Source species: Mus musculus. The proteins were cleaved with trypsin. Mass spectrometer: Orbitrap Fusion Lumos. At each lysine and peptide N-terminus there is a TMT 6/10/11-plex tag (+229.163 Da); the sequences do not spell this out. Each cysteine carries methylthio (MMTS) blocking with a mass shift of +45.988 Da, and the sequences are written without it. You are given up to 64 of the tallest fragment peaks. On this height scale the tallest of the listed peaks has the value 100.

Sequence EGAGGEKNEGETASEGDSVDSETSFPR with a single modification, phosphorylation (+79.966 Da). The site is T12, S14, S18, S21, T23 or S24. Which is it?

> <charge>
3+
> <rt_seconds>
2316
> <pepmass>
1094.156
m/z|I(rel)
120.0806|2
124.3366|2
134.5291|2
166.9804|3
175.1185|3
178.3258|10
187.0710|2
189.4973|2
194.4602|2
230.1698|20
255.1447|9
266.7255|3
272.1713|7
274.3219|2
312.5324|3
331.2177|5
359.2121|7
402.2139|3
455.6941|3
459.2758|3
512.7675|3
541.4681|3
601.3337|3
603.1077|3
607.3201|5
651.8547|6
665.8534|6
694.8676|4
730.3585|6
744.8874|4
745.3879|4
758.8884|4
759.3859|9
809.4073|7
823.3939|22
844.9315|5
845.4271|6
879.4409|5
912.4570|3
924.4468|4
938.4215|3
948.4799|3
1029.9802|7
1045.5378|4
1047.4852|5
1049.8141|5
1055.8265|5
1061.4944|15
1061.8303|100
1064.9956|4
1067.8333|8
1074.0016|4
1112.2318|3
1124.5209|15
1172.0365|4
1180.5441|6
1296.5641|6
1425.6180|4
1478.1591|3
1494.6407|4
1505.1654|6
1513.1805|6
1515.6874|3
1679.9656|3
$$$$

The modification must be on S14, not on T12, to fit b12++ at 809.4073 and b13++ at 844.9315. Agreement with y10+ at 1124.5209, y12+ at 1296.5641 and y13+ at 1425.6180 is found for S14 but not for S18. It is S14, and not S21, that fits y7+ at 823.3939, y10+ at 1124.5209 and y12+ at 1296.5641. With the modification at S14, the peptide reads EGAGGEKNEGETAS(+79.97)EGDSVDSETSFPR.

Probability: 98%
Fragment annotation: y1+ (175.12); y2+ (272.17); y5+ (607.32); y7+ (823.39); y8+ (938.42); y10+ (1124.52); y12+ (1296.56); y13+ (1425.62); b1+ (359.21); b6+ (730.36); b8++ (601.33); b9++ (665.85); b11++ (758.89); b12++ (809.41); b13++ (844.93); b19++ (1172.04); b25++ (1505.17); y2-NH3+ (255.14); y3-NH3+ (402.21); y14-H3PO4+ (1494.64); b14-H3PO4++ (879.44); b17-H3PO4++ (1029.98); b20-H3PO4++ (1180.54); a1+ (331.22); a3+ (459.28); precursor-H3PO4+++ (1061.49); imm. F (120.08); intact tag (230.17); b13++ isotope (845.43)